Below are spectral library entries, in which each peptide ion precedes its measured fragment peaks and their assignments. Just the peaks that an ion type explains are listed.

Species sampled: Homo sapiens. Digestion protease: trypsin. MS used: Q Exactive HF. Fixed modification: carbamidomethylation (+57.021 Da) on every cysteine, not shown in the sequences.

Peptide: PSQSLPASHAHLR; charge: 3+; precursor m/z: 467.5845
157.10 186 a2
175.12 170 y1
185.09 108 b2
216.10 132 int SQ
444.74 491 y8^2+
633.35 157 y5
720.39 158 y6
791.43 99 y7
888.48 999 y8
Est. probability: 0.99